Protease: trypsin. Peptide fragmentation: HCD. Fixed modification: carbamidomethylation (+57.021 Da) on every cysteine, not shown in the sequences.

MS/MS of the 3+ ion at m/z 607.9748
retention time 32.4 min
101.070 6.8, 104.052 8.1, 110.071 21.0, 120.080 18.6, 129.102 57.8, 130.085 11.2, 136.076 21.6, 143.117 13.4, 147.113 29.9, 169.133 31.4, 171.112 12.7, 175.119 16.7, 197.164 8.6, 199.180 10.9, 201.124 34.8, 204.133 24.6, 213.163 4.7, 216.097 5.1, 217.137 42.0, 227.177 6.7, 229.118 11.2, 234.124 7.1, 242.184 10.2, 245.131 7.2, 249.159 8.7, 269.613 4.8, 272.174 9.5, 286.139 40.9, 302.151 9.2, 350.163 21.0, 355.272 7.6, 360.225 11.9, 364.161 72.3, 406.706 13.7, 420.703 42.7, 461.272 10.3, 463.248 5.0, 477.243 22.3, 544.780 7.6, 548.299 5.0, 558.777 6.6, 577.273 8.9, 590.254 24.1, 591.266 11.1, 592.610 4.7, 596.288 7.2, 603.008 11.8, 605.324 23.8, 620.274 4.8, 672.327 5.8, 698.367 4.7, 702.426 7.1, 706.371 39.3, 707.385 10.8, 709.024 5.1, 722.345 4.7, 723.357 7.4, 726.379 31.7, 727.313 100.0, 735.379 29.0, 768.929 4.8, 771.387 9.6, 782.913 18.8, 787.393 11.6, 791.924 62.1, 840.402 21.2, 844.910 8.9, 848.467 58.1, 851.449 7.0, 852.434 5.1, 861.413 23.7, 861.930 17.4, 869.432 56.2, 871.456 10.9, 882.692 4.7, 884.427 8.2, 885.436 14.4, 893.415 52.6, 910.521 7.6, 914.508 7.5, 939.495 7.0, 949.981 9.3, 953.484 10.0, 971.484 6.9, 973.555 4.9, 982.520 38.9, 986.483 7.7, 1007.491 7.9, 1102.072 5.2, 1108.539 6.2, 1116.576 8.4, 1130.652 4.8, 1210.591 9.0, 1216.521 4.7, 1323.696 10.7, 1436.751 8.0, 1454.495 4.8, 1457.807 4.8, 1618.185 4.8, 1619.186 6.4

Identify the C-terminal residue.
Lysine [K].

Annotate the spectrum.
147.113 [y1 +K]; 204.133 [y2 +G]; 360.225 [y4 +GV]; 461.272 [y5 +T]; 548.299 [y6 +S]; 605.324 [y7 +G]; 706.371 [y8 +T]; 869.432 [y9 +Y]; 982.520 [y10 +L]; 590.254 [b4]; 727.313 [b5 +H]; 364.161 [b5 2+]; 840.402 [b6 +I]; 420.703 [b6 2+]; 953.484 [b7 +L]; 477.243 [b7 2+]; 558.777 [b8 2+ +Y]; 129.102 [y1-H2O]; 130.085 [y1-NH3]; 672.327 [b11-H2O 2+]; 110.071 [imm. H]; 120.080 [imm. F]; 136.076 [imm. Y]

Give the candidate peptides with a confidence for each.
(ac)-ERFDHILYTGSTGVGK
Confidence in the match: 0.99

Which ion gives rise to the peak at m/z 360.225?
The ion y4 gives the peak at m/z 360.225; it corresponds to the last 4 residues (GVGK), charge 1+.

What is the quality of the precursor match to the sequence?
Calculated m/z 607.9758 implies an error of -1.7 ppm.

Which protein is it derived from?
Aldehyde dehydrogenase, dimeric NADP-preferring (ALDH3A1, P30838), residues 179 to 194.